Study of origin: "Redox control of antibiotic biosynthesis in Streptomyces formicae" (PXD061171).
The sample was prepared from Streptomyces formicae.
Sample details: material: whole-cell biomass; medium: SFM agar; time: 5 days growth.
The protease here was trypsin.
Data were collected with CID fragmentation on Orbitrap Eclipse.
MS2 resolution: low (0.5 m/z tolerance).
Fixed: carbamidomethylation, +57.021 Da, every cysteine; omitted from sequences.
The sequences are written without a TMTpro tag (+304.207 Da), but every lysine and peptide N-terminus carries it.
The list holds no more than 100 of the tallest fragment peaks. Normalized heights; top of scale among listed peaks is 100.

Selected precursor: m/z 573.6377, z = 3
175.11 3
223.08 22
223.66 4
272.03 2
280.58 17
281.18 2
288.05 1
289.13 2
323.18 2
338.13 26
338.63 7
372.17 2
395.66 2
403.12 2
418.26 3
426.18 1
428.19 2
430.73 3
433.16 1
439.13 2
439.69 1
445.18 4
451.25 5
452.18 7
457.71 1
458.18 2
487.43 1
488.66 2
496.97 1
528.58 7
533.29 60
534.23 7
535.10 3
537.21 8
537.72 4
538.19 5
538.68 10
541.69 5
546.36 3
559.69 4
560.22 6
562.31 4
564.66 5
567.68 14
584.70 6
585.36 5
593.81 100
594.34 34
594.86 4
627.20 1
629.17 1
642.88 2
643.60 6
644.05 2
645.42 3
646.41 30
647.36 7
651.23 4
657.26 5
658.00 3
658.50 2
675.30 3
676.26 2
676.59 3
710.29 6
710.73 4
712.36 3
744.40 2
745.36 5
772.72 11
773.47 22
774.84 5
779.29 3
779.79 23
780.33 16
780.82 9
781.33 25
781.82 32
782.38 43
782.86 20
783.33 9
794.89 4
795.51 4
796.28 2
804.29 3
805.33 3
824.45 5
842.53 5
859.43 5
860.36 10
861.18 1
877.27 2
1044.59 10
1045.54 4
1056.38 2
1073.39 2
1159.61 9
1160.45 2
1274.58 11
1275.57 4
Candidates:
  LDLPVSDDDNRR: 99%
Chemical formula: C65[13C]7H120N20[15N]2O26
Calculated mass: 1717.8920 Da
Intensity explained: 48%
Protein: Putative two-component system response regulator (KY5_2211, A0A291Q682)
Observed mass: 1717.891 Da
Stretches of unproven order: S6-D7, N10-R11
Matched peaks: 175.11 y1; 223.08 y3 2+; 280.58 y4 2+; 338.13 y5 2+; 418.26 b1; 428.19 y3-NH3; 439.13 y7 2+; 445.18 y3; 488.66 y8 2+; 533.29 b2; 534.23 b2 isotope; 537.21 y9 2+; 560.22 y4; 567.68 prec-H2O 3+; 593.81 y10 2+; 646.41 b3; 647.36 b3 isotope; 651.23 y11 2+; 657.26 y5-H2O; 675.30 y5; 772.72 b11 2+; 842.53 b5; 860.36 y7-NH3; 861.18 y7-NH3 isotope; 1044.59 b7; 1045.54 b7 isotope; 1159.61 b8; 1160.45 b8 isotope; 1274.58 b9; 1275.57 b9 isotope